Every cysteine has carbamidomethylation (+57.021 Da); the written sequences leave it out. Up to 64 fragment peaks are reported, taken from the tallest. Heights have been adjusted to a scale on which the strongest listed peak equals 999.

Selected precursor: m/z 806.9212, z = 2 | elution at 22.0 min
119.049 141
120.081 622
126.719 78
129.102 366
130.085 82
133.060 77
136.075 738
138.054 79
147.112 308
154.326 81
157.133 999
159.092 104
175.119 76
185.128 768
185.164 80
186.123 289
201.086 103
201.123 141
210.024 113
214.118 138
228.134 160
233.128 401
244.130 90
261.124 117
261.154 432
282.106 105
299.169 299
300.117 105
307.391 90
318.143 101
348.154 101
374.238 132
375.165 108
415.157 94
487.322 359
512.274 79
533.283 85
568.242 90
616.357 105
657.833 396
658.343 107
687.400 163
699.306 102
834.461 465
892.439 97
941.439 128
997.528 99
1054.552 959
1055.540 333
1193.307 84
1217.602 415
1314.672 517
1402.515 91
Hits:
* ALNPYGYFAEILNK - high, 99%
Bond coverage: 12 of 13 | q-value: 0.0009 | From protein: Annexin A7 (nxnA, P24639) | Residues: 390-403 | Observed mass: 1611.828 Da | Peptide ends: one end was not made by the enzyme
Peak assignments: {"120.081": "Imm-F", "129.102": "y1-H2O", "130.085": "y1-NH3", "136.075": "Imm-Y", "147.112": "y1", "157.133": "a2", "185.128": "b2", "201.086": "int AE", "228.134": "int LN", "233.128": "int PY-CO", "244.130": "y2-NH3", "261.124": "int PY", "261.154": "y2", "299.169": "b3", "318.143": "int PYG", "348.154": "int FAE", "374.238": "y3", "375.165": "int NPY", "487.322": "y4", "616.357": "y5", "657.833": "y11++", "687.400": "y6", "699.306": "int PYGYFA", "834.461": "y7", "997.528": "y8", "1054.552": "y9", "1217.602": "y10", "1314.672": "y11"}

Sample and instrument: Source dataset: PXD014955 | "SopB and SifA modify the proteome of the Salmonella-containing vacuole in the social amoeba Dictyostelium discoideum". Species listed for the study: Dictyostelium discoideum and Salmonella enterica subsp. enterica serovar Typhimurium str. 14028S. Sample conditions: fraction: gel slice 5. Peptides were produced with trypsin as the protease. How were the spectra acquired? On Q Exactive, using HCD.